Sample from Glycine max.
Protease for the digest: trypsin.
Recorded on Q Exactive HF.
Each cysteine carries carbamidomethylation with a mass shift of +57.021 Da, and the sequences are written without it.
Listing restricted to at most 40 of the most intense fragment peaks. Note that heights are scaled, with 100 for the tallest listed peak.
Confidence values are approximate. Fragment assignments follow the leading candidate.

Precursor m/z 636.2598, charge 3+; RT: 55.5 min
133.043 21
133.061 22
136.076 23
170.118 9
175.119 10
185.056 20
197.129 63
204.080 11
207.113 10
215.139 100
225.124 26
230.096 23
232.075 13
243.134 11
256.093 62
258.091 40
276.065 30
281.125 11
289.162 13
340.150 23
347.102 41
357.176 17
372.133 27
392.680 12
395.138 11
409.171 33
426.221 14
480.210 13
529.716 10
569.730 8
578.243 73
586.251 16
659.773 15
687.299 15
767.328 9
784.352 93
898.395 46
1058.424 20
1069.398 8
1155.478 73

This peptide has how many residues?
It contains 15 residues.

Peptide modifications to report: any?
The answer is no.

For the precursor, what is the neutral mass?
It comes to 1905.758 Da, via (m/z − 1.00728) × 3.

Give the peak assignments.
[(175.119, "y1"), (289.162, "y2"), (426.221, "y3"), (586.251, "y4"), (687.299, "y5"), (784.352, "y6"), (392.680, "y6²⁺"), (898.395, "y7"), (1058.424, "y8"), (529.716, "y8²⁺"), (1155.478, "y9"), (578.243, "y9²⁺"), (659.773, "y10²⁺"), (243.134, "b2"), (767.328, "y6-NH3"), (569.730, "y9-NH3²⁺"), (225.124, "b2-H2O"), (340.150, "b3-H2O"), (215.139, "a2"), (204.080, "int. CA-CO"), (230.096, "int. PC-CO"), (232.075, "int. CA"), (258.091, "int. PC"), (276.065, "int. DC"), (347.102, "int. DCA"), (372.133, "int. PCN"), (395.138, "int. CAY"), (133.043, "imm(C(cam))"), (136.076, "imm(Y)")]

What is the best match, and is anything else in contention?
{"EIDCAYPCNPTCHNR": 0.99}

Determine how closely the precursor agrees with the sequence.
Theoretical m/z = 636.2592, thus error = +1.0 ppm.

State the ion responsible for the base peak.
m/z 215.139, ion a2, the first 2 residues (EI), charge 1+, minus CO.

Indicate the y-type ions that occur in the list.
y1, y2, y3, y4, y5, y6, y7, y8, y9 and y10.